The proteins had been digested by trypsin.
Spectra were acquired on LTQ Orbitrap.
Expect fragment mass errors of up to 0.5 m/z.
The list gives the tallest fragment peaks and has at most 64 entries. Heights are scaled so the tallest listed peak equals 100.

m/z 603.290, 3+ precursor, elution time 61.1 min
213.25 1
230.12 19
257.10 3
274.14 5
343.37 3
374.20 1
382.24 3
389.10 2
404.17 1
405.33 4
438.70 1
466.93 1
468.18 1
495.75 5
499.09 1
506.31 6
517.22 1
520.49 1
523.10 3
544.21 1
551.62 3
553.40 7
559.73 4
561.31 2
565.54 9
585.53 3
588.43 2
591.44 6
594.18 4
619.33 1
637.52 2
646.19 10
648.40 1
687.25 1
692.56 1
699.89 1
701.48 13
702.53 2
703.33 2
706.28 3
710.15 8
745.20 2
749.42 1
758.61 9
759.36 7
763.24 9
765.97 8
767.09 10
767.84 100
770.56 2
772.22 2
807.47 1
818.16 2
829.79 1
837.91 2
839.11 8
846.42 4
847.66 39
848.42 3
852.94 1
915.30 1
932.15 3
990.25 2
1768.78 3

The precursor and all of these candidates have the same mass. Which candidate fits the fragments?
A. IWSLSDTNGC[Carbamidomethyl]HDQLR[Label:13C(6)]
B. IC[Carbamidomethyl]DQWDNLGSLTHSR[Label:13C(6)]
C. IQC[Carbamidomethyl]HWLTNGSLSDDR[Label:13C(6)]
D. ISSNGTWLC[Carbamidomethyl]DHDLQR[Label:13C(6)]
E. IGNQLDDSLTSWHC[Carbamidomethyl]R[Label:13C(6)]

Select B (IC[Carbamidomethyl]DQWDNLGSLTHSR[Label:13C(6)]). Matched ions (b and y): 3 for A, 21 for B, 2 for C, 1 for D and 1 for E.

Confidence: 99%
Interpreted peaks:
ion	m/z
y_13²⁺	767.84
y_14²⁺	847.66
y_12-H2O²⁺	701.48
y_11²⁺	646.19
y_7	763.24
y_14³⁺	565.54
y_14-H2O²⁺	839.11
y_10²⁺	553.40
y_4	506.31
y_9²⁺	495.75
b_2	274.14
y_3	405.33
y_7²⁺	382.24
b_8²⁺	523.10
y_6	706.28
b_9²⁺	551.62
y_11-H2O²⁺	637.52
b_3	389.10